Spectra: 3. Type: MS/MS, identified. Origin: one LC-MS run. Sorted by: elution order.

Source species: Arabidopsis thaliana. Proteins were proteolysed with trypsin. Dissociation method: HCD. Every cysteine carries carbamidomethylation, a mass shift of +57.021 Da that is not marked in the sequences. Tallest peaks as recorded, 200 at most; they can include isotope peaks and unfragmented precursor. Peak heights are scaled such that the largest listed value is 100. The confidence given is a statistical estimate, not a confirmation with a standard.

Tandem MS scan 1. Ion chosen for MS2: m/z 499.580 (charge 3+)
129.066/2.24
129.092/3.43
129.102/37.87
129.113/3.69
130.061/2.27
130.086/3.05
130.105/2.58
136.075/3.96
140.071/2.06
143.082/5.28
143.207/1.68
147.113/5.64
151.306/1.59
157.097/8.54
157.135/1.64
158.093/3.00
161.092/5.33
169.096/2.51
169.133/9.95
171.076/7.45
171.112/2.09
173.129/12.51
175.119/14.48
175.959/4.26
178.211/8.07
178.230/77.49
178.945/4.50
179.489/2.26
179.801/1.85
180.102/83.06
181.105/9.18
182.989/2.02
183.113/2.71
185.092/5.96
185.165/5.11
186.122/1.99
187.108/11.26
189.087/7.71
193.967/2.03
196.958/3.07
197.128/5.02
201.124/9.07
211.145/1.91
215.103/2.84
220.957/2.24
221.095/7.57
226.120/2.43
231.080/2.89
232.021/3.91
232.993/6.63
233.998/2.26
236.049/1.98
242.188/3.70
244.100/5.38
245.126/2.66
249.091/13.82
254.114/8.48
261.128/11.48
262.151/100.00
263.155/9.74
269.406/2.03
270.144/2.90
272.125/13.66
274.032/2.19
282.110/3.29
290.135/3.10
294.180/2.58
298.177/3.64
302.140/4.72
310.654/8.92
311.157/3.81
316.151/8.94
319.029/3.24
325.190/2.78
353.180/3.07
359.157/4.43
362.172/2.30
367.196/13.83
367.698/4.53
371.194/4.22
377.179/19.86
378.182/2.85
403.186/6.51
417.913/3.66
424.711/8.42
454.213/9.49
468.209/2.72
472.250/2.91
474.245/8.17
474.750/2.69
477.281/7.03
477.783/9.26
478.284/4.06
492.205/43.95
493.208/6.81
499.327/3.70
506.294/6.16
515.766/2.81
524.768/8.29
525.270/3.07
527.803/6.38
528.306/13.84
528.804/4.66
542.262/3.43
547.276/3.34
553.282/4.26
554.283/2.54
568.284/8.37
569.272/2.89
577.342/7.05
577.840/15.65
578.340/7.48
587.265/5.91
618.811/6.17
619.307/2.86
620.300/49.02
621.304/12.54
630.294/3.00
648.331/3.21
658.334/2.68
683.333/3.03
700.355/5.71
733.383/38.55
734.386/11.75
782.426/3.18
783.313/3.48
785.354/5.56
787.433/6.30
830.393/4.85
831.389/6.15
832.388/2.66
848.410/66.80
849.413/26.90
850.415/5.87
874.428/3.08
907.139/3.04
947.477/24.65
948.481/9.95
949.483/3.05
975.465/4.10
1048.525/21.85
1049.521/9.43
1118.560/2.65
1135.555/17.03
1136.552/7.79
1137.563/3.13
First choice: IM(ox)TSTVDIKDDSR
Assignment confidence: near certain
Calculated monoisotopic mass: 1495.7188 Da | Protein: Alba DNA/RNA-binding protein (IRP5, Q9LP53)
Ion assignments:
mz,ion
129.11,imm R
158.09,y1-NH3
161.09,TS-CO internal
171.08,TS-H2O internal
173.13,TV-CO internal
175.12,y1
183.11,TV-H2O internal
187.11,VD-CO internal
189.09,TS internal
197.13,b2-CH4SO
201.12,TV internal
215.10,VD internal
221.10,M(ox)T-CO internal
231.08,M(ox)T-H2O internal
242.19,IK internal
245.13,y2-NH3
249.09,M(ox)T internal
261.13,b2
262.15,y2
263.16,y2 isotope
272.13,TST-H2O internal
290.14,TST internal
298.18,b3-CH4SO
302.14,y5-NH3²⁺
310.65,y5²⁺
311.16,y5²⁺ isotope
316.15,TVD internal
359.16,KDD internal
362.17,b3
367.20,y6²⁺
367.70,y6²⁺ isotope
377.18,y3
378.18,y3 isotope
403.19,STVD internal
424.71,y7²⁺
474.25,y8²⁺
474.75,y8²⁺ isotope
492.21,y4
493.21,y4 isotope
515.77,y9-H2O²⁺
524.77,y9²⁺
525.27,y9²⁺ isotope
568.28,y10²⁺
618.81,y11²⁺
619.31,y11²⁺ isotope
620.30,y5
621.30,y5 isotope
700.36,b7-CH4SO
733.38,y6
734.39,y6 isotope
830.39,y7-H2O
831.39,y7-NH3
832.39,y7-NH3 isotope
848.41,y7
849.41,y7 isotope
850.42,y7 2nd isotope
947.48,y8
948.48,y8 isotope
949.48,y8 2nd isotope
1048.53,y9
1049.52,y9 isotope
1135.56,y10
1136.55,y10 isotope
1137.56,y10 2nd isotope

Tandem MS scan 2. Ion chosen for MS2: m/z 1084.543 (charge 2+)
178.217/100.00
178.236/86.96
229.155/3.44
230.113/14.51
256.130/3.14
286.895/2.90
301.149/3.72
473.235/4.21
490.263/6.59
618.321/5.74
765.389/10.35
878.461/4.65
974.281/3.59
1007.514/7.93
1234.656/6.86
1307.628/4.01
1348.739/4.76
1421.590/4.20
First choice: TQATGSSSTLNLELFQNQTK
Assignment confidence: very likely
Calculated monoisotopic mass: 2167.0757 Da
Ion assignments:
mz,ion
230.11,b2
301.15,b3
473.24,y4-NH3
490.26,y4
618.32,y5
765.39,y6
878.46,y7
1007.51,y8
1234.66,y10

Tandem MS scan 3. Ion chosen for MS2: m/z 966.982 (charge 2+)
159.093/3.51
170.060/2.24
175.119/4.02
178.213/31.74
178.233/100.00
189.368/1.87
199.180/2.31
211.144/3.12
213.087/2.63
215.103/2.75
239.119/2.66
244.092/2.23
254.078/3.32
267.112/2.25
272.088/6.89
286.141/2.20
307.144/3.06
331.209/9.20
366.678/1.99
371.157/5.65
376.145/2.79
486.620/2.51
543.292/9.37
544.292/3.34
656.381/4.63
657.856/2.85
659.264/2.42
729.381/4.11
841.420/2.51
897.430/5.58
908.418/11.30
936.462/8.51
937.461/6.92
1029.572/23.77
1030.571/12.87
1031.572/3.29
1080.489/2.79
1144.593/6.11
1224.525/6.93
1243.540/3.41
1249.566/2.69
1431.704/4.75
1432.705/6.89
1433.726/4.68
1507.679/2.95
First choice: DSSVLGTEDPYLLPDGVR
Assignment confidence: very likely
Calculated monoisotopic mass: 1931.9476 Da
Ion assignments:
mz,ion
175.12,y1
272.09,b3-H2O
331.21,y3
371.16,b4-H2O
543.29,y5
544.29,y5 isotope
656.38,y6
1029.57,y9
1030.57,y9 isotope
1031.57,y9 2nd isotope
1144.59,y10
1431.70,y13
1432.71,y13 isotope